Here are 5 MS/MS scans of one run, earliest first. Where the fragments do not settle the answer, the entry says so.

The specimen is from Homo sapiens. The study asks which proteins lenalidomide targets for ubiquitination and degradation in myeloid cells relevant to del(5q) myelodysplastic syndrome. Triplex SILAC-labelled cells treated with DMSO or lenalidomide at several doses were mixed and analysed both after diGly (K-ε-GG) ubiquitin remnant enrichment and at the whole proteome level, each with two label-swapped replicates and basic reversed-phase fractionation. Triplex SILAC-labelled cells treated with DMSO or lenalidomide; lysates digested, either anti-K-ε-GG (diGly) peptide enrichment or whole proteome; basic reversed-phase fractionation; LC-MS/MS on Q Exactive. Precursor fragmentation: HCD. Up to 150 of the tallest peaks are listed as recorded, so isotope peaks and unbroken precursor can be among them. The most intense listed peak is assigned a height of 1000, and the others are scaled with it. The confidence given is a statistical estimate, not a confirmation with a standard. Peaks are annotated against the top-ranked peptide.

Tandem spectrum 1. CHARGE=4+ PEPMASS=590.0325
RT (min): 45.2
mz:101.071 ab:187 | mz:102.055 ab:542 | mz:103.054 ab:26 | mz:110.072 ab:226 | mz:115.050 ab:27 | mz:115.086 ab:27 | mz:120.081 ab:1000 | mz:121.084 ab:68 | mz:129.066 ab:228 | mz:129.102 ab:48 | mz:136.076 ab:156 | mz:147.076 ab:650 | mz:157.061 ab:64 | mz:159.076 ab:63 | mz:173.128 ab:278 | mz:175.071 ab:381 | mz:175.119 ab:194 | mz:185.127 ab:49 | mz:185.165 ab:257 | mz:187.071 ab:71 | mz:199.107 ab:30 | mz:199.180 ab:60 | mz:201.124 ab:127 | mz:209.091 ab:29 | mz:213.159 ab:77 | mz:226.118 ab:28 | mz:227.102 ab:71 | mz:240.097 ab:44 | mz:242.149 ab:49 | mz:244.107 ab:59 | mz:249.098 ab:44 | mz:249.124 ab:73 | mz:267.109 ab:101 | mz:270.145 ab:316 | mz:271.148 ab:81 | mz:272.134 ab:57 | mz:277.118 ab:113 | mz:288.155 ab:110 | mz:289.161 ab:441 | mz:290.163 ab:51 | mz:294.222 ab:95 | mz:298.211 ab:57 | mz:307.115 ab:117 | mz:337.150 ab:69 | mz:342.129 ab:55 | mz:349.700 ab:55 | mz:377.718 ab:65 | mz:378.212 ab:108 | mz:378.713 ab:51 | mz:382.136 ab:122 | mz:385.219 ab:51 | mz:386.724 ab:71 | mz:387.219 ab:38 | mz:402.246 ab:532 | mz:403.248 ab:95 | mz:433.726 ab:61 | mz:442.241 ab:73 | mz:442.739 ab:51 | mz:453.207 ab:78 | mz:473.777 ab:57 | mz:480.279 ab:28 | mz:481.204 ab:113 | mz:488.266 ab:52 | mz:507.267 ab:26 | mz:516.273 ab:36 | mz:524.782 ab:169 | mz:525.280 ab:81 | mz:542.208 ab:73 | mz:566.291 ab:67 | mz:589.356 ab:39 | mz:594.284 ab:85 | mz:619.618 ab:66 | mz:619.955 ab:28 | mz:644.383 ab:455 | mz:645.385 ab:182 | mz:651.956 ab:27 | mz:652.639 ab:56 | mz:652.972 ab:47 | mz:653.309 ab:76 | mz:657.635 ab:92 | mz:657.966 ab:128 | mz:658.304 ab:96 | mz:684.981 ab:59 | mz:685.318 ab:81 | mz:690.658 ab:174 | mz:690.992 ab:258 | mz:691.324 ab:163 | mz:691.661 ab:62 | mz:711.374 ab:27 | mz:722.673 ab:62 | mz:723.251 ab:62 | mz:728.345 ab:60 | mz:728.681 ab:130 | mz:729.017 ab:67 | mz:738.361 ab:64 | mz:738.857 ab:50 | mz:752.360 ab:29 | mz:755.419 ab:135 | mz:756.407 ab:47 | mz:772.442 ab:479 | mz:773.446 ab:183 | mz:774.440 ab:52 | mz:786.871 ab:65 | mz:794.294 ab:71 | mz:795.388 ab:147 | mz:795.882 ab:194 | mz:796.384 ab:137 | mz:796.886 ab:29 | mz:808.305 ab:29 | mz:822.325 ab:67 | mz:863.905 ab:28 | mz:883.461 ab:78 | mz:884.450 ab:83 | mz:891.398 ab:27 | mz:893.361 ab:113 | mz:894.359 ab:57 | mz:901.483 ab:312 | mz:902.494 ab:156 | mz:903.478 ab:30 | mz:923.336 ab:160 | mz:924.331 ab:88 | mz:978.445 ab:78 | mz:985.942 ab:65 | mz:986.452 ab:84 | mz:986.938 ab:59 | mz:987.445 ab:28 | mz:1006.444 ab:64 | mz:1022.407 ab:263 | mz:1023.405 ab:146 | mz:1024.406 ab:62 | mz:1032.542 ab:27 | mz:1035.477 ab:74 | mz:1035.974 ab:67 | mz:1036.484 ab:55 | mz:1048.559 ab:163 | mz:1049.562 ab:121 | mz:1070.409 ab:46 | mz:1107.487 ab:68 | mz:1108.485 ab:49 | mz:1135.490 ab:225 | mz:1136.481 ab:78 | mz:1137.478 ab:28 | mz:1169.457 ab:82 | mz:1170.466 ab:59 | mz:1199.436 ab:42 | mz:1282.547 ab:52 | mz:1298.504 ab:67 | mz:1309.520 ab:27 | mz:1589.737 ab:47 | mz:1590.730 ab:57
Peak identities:
  402.25 y3
  1048.56 y8
  524.78 y8^2
  795.39 y13^2
  863.91 y14^2
  985.94 y16^2
  657.64 y16^3
  728.35 y18^3
  175.07 b2
  288.16 b3
  387.22 b4
  978.45 b17^2
  652.64 b17^3
  1035.48 b18^2
  690.66 b18^3
  385.22 y3-NH3
  516.27 y8-NH3^2
  738.36 y12-NH3^2
  786.87 y13-NH3^2
  157.06 b2-H2O
  270.15 b3-H2O
  147.08 a2
  342.13 internal PED
  382.14 internal DEH
  481.20 internal VDEH
  542.21 internal PEDAE
  102.06 immonium E
  110.07 immonium H
  120.08 immonium F
  121.08 immonium F+i
  271.15 b3-H2O+i
  403.25 y3+i
  525.28 y8^2+i
  652.97 b17^3+i
  653.31 b17^3+2i
  657.97 y16^3+i
  658.30 y16^3+2i
  690.99 b18^3+i
  691.32 b18^3+2i
  691.66 b18^3+3i
  728.68 y18^3+i
  729.02 y18^3+2i
  738.86 y12-NH3^2+i
  795.88 y13^2+i
  796.38 y13^2+2i
  796.89 y13^2+3i
  986.45 y16^2+i
  1035.97 b18^2+i
  1036.48 b18^2+2i
  1049.56 y8+i
Best hit: SSLVDEHPEDAEFEQ(deam)KINRL
Match probability: 85%
Runners-up: nothing close
Monoisotopic mass: 2356.1183 Da

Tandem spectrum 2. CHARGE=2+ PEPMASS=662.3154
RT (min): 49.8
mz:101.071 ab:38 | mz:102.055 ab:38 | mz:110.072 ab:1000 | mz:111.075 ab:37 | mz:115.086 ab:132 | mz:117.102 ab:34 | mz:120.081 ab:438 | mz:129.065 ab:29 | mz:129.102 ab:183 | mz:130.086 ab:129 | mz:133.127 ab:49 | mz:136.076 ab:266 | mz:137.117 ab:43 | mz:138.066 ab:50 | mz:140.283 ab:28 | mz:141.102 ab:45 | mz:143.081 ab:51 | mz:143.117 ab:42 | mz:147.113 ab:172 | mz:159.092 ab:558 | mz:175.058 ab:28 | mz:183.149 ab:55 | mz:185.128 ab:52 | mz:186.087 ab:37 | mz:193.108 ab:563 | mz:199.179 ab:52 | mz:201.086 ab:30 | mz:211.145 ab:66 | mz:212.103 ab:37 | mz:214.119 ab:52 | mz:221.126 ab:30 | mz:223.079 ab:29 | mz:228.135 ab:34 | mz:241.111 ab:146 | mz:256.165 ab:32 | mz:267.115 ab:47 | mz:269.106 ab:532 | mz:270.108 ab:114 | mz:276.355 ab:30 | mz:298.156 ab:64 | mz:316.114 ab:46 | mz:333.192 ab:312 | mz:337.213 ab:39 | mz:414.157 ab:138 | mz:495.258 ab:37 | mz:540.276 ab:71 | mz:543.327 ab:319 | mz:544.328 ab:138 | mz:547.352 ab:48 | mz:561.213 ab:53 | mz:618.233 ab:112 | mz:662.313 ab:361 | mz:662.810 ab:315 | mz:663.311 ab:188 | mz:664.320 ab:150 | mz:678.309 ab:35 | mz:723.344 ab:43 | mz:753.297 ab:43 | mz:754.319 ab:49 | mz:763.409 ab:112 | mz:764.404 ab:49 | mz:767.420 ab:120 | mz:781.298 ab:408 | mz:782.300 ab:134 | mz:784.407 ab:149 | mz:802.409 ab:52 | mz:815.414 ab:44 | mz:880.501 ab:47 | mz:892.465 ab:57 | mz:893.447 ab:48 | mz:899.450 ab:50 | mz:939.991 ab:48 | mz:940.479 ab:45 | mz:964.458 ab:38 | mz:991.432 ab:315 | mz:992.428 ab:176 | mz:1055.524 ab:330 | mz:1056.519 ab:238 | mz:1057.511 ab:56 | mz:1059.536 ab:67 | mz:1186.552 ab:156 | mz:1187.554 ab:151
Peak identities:
  147.11 y1
  333.19 y2
  543.33 y4
  763.41 y6
  892.47 y7
  1055.52 y8
  1186.55 y9
  269.11 b2
  561.21 b4
  618.23 b5
  781.30 b6
  991.43 b8
  129.10 y1-H2O
  130.09 y1-NH3
  414.16 b3-H2O
  241.11 a2
  753.30 a6
  662.31 precursor^2
  183.15 internal PL-CO
  211.15 internal PL
  102.06 immonium E
  110.07 immonium H
  136.08 immonium Y
  159.09 immonium W
  111.08 immonium H+i
  270.11 b2+i
  544.33 y4+i
  662.81 precursor^2+i
  663.31 precursor^2+2i
  782.30 b6+i
  992.43 b8+i
  1056.52 y8+i
  1187.55 y9+i
Best hit: HMYEGYPLWK
Match probability: 99%
Runners-up: nothing close
Monoisotopic mass: 1322.6118 Da

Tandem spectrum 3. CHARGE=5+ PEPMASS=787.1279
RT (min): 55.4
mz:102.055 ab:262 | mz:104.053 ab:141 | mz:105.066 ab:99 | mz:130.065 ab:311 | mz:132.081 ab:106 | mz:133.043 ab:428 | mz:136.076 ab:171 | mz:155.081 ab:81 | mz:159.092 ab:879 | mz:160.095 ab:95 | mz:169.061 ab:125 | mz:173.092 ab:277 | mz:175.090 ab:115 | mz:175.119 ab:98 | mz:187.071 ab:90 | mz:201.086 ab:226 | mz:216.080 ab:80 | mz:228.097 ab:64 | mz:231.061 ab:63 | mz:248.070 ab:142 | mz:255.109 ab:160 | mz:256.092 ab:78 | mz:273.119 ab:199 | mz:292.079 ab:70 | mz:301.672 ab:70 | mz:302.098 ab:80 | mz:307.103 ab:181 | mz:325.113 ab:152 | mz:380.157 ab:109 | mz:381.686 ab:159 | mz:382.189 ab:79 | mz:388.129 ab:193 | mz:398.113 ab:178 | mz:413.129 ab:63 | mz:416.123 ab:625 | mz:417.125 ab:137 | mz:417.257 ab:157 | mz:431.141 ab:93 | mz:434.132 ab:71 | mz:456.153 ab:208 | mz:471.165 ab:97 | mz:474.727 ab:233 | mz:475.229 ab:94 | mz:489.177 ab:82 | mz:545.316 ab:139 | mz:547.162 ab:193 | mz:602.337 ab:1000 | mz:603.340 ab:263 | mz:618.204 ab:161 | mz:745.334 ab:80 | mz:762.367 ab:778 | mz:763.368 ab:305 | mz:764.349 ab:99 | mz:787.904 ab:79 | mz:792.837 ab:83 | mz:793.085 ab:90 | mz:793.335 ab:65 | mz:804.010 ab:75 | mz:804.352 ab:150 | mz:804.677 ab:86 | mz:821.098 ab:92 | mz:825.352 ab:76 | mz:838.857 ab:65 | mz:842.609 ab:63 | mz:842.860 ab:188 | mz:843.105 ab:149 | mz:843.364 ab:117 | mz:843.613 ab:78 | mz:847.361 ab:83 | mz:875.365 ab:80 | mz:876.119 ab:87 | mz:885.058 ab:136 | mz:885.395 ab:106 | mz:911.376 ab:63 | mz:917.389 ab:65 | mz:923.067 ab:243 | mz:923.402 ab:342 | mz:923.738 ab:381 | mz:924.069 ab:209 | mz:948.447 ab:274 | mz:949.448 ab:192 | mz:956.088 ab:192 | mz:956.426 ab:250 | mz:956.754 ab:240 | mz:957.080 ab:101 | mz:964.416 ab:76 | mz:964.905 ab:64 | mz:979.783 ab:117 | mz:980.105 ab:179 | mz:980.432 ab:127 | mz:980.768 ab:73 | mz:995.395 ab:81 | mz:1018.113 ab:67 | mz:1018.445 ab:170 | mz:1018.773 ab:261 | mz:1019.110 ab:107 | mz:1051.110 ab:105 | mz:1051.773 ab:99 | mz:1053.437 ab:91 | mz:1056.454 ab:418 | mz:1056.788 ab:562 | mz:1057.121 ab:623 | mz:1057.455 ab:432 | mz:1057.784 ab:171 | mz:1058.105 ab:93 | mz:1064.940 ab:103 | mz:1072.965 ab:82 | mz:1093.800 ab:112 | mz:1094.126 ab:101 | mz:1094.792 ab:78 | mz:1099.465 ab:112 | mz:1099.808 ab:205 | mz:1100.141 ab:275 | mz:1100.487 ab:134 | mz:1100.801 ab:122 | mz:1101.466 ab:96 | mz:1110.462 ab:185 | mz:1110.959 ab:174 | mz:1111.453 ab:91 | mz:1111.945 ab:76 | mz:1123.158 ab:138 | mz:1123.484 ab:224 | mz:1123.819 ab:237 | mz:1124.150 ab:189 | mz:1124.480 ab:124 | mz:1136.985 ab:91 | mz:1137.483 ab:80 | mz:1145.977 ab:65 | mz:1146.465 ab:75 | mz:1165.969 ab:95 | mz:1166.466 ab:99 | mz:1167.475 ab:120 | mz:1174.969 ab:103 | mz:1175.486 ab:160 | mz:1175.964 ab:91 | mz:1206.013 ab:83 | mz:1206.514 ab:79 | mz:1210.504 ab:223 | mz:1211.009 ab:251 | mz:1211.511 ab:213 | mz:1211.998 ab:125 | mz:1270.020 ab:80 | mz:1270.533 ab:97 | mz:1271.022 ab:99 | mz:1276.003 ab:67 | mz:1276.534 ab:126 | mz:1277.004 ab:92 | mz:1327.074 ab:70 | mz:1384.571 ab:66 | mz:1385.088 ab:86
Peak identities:
  1136.99 y17^2
  804.01 y18^3
  1270.02 y19^2
  923.07 y21^3
  956.09 y22^3
  979.78 y23^3
  1018.11 y24^3
  1056.45 y25^3
  1099.47 y26^3
  1123.16 y27^3
  187.07 b2
  434.13 b4
  169.06 b2-H2O
  256.09 b3-H2O
  416.12 b4-H2O
  547.16 b5-H2O
  618.20 b6-H2O
  102.06 a1
  302.10 internal DDA
  104.05 immonium M
  133.04 immonium C(cam)
  136.08 immonium Y
  159.09 immonium W
  160.10 immonium W+i
  417.13 b4-H2O+i
  923.40 y21^3+i
  923.74 y21^3+2i
  924.07 y21^3+3i
  956.43 y22^3+i
  956.75 y22^3+2i
  1018.45 y24^3+i
  1018.77 y24^3+2i
  1019.11 y24^3+3i
  1056.79 y25^3+i
  1057.12 y25^3+2i
  1057.46 y25^3+3i
  1099.81 y26^3+i
  1100.14 y26^3+2i
  1123.48 y27^3+i
  1123.82 y27^3+2i
  1124.15 y27^3+3i
  1137.48 y17^2+i
Best hit: EGSC(cam)MAEDDAVDIEHEN(deam)NNRFEEYEWC(cam)GQKRI
Match probability: 25%
Runners-up: EGSC(cam)MAEDDAVDIEHENNNRFEEYEWC(cam)GQ(deam)KRI [20%]; EGSC(cam)MAEDDAVDIEHENNN(deam)RFEEYEWC(cam)GQKRI [20%]; EGSC(cam)MAEDDAVDIEHENN(deam)NRFEEYEWC(cam)GQKRI [15%]

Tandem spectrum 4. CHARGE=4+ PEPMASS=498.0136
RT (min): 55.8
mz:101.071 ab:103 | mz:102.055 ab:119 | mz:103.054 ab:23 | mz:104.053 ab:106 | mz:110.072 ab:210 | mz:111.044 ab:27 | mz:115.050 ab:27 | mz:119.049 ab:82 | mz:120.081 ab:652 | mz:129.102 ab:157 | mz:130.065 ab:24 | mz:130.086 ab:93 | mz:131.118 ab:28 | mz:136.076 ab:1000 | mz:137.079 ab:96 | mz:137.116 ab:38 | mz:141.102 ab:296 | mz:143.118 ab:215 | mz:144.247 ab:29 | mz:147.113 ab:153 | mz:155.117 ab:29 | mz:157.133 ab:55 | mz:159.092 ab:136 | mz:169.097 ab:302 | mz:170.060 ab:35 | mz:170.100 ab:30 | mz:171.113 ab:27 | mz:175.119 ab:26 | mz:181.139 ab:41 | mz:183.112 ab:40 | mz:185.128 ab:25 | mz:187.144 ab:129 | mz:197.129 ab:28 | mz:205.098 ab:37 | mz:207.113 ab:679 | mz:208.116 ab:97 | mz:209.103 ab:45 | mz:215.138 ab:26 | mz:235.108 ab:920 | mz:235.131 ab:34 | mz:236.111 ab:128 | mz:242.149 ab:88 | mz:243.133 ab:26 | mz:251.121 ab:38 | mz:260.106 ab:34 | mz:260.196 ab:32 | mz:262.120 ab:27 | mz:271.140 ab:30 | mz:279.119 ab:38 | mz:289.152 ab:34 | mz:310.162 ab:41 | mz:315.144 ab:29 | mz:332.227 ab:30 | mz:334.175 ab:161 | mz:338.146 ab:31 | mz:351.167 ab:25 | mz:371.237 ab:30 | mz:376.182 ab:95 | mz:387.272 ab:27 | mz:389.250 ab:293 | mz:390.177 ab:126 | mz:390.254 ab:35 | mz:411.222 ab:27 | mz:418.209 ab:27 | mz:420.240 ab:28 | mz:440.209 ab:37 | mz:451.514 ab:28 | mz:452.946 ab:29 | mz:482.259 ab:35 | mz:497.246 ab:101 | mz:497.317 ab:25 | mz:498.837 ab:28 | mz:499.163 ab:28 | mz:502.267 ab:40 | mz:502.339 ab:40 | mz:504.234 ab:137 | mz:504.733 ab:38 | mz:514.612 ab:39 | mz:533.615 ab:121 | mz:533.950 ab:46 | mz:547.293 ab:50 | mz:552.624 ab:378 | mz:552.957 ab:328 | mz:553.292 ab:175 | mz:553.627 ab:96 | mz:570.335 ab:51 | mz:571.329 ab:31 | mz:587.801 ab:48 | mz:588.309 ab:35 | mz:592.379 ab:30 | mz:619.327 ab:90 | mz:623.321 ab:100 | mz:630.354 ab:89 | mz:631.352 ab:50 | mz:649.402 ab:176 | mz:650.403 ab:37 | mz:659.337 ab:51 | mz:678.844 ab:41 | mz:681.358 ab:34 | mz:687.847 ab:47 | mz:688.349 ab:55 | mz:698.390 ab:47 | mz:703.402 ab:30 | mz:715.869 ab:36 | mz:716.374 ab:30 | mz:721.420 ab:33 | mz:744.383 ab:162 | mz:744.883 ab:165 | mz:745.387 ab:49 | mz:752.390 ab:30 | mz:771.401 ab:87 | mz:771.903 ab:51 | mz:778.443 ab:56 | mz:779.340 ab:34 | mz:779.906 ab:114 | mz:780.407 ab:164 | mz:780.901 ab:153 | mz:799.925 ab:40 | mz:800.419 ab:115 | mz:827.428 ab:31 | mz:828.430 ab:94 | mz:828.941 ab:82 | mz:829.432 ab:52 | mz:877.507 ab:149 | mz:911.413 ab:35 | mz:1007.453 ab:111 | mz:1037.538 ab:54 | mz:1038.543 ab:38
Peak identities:
  389.25 y3
  502.34 y4
  649.40 y5
  778.44 y6
  877.51 y7
  1037.54 y8
  587.80 y9^2
  623.32 y10^2
  687.85 y11^2
  779.91 y13^2
  828.43 y14^2
  552.62 y14^3
  235.11 b2
  334.18 b3
  502.27 b5
  744.38 b7
  115.05 y1-H2O
  371.24 y3-H2O
  678.84 y11-H2O^2
  771.40 y13-NH3^2
  207.11 a2
  141.10 internal PA-CO
  143.12 internal AV-CO
  157.13 internal AL-CO
  169.10 internal PA
  171.11 internal AV
  185.13 internal AL
  197.13 internal VP
  209.10 internal AH
  215.14 internal LE-CO
  243.13 internal LE
  260.11 internal C(cam)V
  338.15 internal EAH
  411.22 internal PALE
  482.26 internal PALEA
  102.06 immonium E
  110.07 immonium H
  120.08 immonium F
  136.08 immonium Y
  137.08 immonium Y+i
  170.10 internal PA+i
  208.12 a2+i
  236.11 b2+i
  390.25 y3+i
  552.96 y14^3+i
  553.29 y14^3+2i
  553.63 y14^3+3i
  650.40 y5+i
  688.35 y11^2+i
  745.39 b7+i
  771.90 y13-NH3^2+i
  780.41 y13^2+i
  1038.54 y8+i
Best hit: YAVPALEAHC(cam)VEFLKKN
Match probability: 99%
Runners-up: nothing close
Monoisotopic mass: 1988.0190 Da

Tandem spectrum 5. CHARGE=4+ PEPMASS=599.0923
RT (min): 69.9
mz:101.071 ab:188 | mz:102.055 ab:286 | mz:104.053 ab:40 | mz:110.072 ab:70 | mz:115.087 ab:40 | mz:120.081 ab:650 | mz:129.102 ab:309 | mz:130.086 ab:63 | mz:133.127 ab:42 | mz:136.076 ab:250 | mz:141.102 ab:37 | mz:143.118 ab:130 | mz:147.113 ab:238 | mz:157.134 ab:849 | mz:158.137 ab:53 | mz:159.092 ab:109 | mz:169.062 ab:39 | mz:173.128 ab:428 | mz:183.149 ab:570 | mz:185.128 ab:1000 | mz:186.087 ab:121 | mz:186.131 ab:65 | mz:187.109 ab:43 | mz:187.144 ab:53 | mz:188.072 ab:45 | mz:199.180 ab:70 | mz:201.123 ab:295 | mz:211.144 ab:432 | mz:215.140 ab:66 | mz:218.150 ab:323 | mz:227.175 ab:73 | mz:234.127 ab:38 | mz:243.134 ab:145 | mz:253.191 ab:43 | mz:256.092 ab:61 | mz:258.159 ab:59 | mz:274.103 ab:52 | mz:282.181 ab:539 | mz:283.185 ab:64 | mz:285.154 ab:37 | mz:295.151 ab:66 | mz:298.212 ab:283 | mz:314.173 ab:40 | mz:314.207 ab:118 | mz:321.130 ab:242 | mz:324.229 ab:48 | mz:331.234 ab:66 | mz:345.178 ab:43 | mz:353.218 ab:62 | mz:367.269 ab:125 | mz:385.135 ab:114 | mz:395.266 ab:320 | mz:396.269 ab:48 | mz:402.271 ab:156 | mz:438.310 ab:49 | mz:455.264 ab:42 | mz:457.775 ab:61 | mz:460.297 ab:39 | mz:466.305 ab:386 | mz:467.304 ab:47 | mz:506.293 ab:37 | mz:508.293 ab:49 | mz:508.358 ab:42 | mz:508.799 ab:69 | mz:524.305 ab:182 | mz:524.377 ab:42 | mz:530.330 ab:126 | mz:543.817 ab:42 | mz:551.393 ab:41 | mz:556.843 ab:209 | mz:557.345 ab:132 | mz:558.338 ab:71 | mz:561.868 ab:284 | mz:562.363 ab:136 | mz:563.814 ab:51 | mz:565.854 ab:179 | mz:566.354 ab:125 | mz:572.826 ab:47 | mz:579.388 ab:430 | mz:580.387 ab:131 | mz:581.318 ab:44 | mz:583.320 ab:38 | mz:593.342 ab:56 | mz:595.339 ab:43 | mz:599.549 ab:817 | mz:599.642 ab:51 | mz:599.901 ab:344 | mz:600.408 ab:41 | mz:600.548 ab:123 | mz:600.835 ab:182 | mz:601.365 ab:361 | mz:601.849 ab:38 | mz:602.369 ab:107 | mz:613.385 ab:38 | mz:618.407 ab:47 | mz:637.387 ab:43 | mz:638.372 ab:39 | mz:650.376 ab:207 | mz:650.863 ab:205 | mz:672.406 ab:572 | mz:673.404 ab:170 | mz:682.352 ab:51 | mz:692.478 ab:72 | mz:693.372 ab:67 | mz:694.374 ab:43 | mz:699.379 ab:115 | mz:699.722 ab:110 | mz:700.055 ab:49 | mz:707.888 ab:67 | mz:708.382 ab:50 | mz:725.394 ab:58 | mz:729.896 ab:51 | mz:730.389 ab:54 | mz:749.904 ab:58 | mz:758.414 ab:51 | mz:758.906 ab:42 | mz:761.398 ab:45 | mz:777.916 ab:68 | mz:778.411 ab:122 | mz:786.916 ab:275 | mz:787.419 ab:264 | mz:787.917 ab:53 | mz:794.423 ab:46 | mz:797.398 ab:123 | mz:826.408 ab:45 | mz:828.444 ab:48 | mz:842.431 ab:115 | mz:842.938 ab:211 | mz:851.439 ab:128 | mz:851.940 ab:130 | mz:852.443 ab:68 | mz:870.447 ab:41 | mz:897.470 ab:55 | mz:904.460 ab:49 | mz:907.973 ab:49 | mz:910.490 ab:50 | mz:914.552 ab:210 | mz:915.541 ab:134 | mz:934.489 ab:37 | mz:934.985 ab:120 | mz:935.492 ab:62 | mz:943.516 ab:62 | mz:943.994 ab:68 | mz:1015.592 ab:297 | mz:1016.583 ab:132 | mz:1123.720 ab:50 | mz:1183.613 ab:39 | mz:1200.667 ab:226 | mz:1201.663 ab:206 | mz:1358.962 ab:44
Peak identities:
  331.23 y3
  914.55 y9
  650.38 y13^2
  707.89 y14^2
  758.41 y15^2
  851.44 y17^2
  943.52 y19^2
  699.38 y21^3
  185.13 b2
  298.21 b3
  395.27 b4
  508.36 b5
  579.39 b6
  692.48 b7
  314.21 y3-NH3
  749.90 y15-NH3^2
  777.92 y16-H2O^2
  778.41 y16-NH3^2
  842.94 y17-NH3^2
  934.99 y19-NH3^2
  157.13 a2
  367.27 a4
  551.39 a6
  256.09 internal GTD-H2O
  274.10 internal GTD
  282.18 internal PLA
  285.15 internal VGQ
  314.17 internal ALE
  324.23 internal LIP
  524.31 internal PLALE
  101.07 immonium Q
  102.06 immonium E
  158.14 a2+i
  186.13 b2+i
  283.19 internal PLA+i
  396.27 b4+i
  580.39 b6+i
  851.94 y17^2+i
  852.44 y17^2+2i
  935.49 y19-NH3^2+i
Best hit: ALIPLALEGTDVGQTKAAQ(deam)ALAKL
Match probability: 80%
Runners-up: ALIPLALEGTDVGQ(deam)TKAAQALAKL [10%]